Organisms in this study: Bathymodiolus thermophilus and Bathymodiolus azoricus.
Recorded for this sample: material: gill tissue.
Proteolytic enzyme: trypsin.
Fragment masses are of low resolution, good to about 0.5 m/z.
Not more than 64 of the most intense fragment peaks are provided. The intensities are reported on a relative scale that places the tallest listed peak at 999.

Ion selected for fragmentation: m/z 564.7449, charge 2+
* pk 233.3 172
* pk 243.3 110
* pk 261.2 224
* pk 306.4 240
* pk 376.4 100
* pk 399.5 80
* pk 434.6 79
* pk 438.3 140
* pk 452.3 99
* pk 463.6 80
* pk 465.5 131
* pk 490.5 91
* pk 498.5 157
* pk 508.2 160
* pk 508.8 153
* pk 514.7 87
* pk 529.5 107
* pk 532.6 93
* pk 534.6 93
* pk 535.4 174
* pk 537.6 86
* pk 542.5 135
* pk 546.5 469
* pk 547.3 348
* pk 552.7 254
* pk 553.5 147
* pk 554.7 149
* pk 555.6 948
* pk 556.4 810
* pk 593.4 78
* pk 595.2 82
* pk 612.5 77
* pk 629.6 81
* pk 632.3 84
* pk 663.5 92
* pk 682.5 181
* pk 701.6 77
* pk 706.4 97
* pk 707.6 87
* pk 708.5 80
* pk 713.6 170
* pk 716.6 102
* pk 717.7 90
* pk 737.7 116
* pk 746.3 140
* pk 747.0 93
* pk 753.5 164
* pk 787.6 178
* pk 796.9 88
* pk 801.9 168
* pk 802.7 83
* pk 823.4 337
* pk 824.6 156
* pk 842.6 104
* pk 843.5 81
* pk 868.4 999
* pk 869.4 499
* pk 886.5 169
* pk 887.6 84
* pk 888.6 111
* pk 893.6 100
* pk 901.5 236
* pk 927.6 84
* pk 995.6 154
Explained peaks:
- y(2), 306.4
- y(4), 535.4
- y(5), 682.5
- y(6), 753.5
- y(7), 868.4
- y(7) 2+, 434.6
- b(2), 261.2
- b(3), 376.4
- b(7), 823.4
- b(2)-H2O, 243.3
- a(2), 233.3
- precursor-H2O 2+, 555.6
- b(7) M+1, 824.6
- y(7) M+1, 869.4
Sequence: IFDAM[+15.9949]NDMR (99%)
Molecular formula: C46H73N13O16S2 | Calculated monoisotopic mass: 1127.4740 Da | Bonds covered: 5 of 8 | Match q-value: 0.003 | Neutral mass: 1127.475 Da | Residues whose order the peaks leave open: I1-F2, N6-D7, M8-R9